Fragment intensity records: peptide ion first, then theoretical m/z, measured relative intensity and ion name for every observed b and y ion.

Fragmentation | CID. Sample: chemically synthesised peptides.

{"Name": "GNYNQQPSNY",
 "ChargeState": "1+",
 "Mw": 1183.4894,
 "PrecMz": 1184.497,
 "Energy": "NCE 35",
 "x": [449.18, 480.21, 577.24, 608.27, 705.30, 736.33, 802.35, 850.37, 889.38, 1003.42, 1013.43],
 "rel": [333, 3667, 1222, 2444, 10000, 778, 333, 1000, 667, 2778, 1111],
 "ann": ["b4", "y4", "b5", "y5", "b6", "y6", "b7", "y7", "b8", "b9", "y8"]}

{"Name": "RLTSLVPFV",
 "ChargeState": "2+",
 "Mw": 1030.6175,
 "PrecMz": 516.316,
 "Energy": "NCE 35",
 "x": [362.21, 384.24, 458.27, 461.28, 571.36, 670.42, 914.55],
 "rel": [8999, 600, 800, 200, 200, 10000, 300],
 "ann": ["y3", "b7++", "b4", "y4", "b5", "b6", "b8"]}

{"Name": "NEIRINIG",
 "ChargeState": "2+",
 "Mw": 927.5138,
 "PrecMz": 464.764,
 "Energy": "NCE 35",
 "x": [189.12, 244.09, 303.17, 357.18, 370.71, 407.74, 416.25, 427.25, 513.28, 572.35, 626.36, 685.44, 740.40],
 "rel": [800, 2200, 200, 1200, 2000, 200, 400, 10000, 500, 1801, 600, 4700, 2600],
 "ann": ["y2", "b2", "y3", "b3", "b6++", "y7++", "y4", "b7++", "b4", "y5", "b5", "y6", "b6"]}

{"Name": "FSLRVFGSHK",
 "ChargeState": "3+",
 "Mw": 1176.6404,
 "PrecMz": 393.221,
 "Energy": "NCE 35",
 "x": [147.11, 235.11, 252.65, 288.15, 302.18, 371.20, 375.72, 415.74, 428.23, 472.28, 504.29, 515.79, 516.27, 575.29, 603.36],
 "rel": [200, 1700, 200, 1100, 200, 200, 800, 600, 1300, 10000, 200, 6401, 5698, 400, 400],
 "ann": ["y1", "b2", "b4++", "y5++", "b5++", "y3", "b6++", "y7++", "y4", "y8++", "b4", "y9++", "b9++", "y5", "b5"]}

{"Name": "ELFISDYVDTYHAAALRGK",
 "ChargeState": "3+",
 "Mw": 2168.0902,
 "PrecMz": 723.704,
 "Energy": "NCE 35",
 "x": [243.13, 343.72, 390.20, 503.29, 544.36, 601.82, 651.35, 705.35, 732.88, 790.40, 833.91, 890.45, 963.99],
 "rel": [200, 200, 300, 200, 300, 700, 700, 100, 900, 2000, 10000, 2300, 2700],
 "ann": ["b2", "y7++", "b3", "b4", "y5", "y11++", "y12++", "b6", "y13++", "y14++", "y15++", "y16++", "y17++"]}

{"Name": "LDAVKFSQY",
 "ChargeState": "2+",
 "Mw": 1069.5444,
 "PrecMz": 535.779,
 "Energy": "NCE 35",
 "x": [182.08, 229.12, 300.16, 310.14, 381.21, 397.17, 399.22, 421.72, 445.24, 527.32, 544.24, 672.34, 674.39, 761.42, 771.40, 842.44, 889.48, 957.47],
 "rel": [4299, 5601, 3401, 1200, 1600, 800, 4500, 1000, 1700, 7900, 1300, 9502, 1200, 2600, 3401, 9399, 10000, 1200],
 "ann": ["y1", "b2", "b3", "y2", "b7++", "y3", "b4", "y7++", "b8++", "b5", "y4", "y5", "b6", "b7", "y6", "y7", "b8", "y8"]}

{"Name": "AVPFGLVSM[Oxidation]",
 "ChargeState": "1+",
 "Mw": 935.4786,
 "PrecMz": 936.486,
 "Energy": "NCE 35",
 "x": [415.23, 522.26, 585.34, 684.41, 766.38, 771.44],
 "rel": [400, 200, 2200, 3701, 10000, 1300],
 "ann": ["b4", "y5", "b6", "b7", "y7", "b8"]}

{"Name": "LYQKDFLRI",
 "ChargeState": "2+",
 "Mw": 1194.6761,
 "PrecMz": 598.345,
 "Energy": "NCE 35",
 "x": [277.15, 288.20, 396.24, 401.29, 405.21, 460.27, 533.31, 541.80, 548.36, 648.34, 663.38, 791.48, 795.40, 908.49, 919.54, 1082.60],
 "rel": [1200, 800, 300, 700, 1000, 1500, 4399, 10000, 3501, 1500, 6001, 4500, 200, 300, 3401, 200],
 "ann": ["b2", "y2", "y6++", "y3", "b3", "y7++", "b4", "y8++", "y4", "b5", "y5", "y6", "b6", "b7", "y7", "y8"]}

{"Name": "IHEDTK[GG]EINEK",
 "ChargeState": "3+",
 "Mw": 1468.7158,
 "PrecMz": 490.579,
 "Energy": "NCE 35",
 "x": [147.11, 251.15, 252.14, 276.16, 298.64, 380.19, 390.20, 419.71, 437.74, 484.23, 495.22, 503.28, 540.77, 545.77, 596.27, 597.79, 610.29, 632.33, 662.31, 678.82, 838.41, 967.45],
 "rel": [200, 1700, 400, 600, 100, 700, 2300, 3501, 1700, 10000, 800, 3401, 700, 600, 1400, 700, 2300, 6099, 1300, 3899, 100, 100],
 "ann": ["y1", "b2", "y4++", "y2", "b5++", "b3", "y3", "b6++", "y6++", "b7++", "b4", "y4", "b8++", "y8++", "b5", "b9++", "y9++", "y5", "b10++", "y10++", "b6", "b7"]}

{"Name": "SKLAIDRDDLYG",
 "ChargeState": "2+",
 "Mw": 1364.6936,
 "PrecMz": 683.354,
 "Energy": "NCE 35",
 "x": [216.13, 239.10, 329.22, 352.19, 400.26, 450.25, 507.76, 513.34, 564.31, 582.24, 628.37, 639.84, 645.84, 738.34, 784.47, 853.37, 899.49, 966.45, 1014.52, 1037.49, 1127.61, 1150.57],
 "rel": [300, 300, 300, 100, 400, 100, 800, 600, 3000, 200, 600, 200, 10000, 800, 300, 1200, 500, 1200, 1300, 1801, 1600, 1899],
 "ann": ["b2", "y2", "b3", "y3", "b4", "b8++", "b9++", "b5", "b10++", "y5", "b6", "y11++", "b11++", "y6", "b7", "y7", "b8", "y8", "b9", "y9", "b10", "y10"]}